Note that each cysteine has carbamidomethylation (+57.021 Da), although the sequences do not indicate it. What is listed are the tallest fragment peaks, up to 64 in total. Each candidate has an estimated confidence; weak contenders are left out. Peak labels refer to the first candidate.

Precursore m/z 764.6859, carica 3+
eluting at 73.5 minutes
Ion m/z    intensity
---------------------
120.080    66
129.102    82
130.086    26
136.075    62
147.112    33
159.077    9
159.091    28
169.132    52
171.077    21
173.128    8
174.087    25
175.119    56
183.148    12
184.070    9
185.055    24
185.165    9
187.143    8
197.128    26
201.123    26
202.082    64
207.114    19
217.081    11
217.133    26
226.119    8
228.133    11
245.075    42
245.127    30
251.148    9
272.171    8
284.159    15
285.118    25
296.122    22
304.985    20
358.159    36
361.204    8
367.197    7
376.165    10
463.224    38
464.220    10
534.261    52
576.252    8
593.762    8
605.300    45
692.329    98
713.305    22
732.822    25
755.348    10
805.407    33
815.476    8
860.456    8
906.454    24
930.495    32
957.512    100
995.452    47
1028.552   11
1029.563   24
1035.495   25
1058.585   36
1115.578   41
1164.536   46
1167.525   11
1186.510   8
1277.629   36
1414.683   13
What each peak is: {"120.080": "imm. F", "159.077": "internal SA", "173.128": "internal LS-28", "174.087": "a2", "175.119": "y1", "184.070": "b2-18", "185.055": "b2-17", "201.123": "internal LS", "202.082": "b2", "217.133": "internal PF-28", "245.127": "internal PF", "251.148": "internal HL", "285.118": "b3-18", "376.165": "internal PFM", "463.224": "y4", "534.261": "y5", "605.300": "y6", "692.329": "y7", "713.305": "internal PFMAEH", "805.407": "y8", "906.454": "y9", "995.452": "y18^2+", "1035.495": "y10", "1164.536": "y11", "1277.629": "y12", "1414.683": "y13"}
Top candidate: NSTPFMAEHLEETLSAASSNR
Estimated confidence: confident
Close rivals: -
Theoretical neutral mass: 2291.0488 Da; Precursor mass error: -5.6 ppm; Bond coverage: 13 of 20; Protein: Eukaryotic translation initiation factor 4E transporter (Eif4enif1, Q9EST3); Location: 452-472; Measured neutral mass: 2291.036 Da

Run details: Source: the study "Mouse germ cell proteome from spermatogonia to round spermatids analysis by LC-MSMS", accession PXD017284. Material from Mus musculus was analysed. The sample: material: male germ cells; fraction: fraction 2. The protein sample was treated with trypsin for digestion. Instrument = Q Exactive HF; fragmentation = HCD.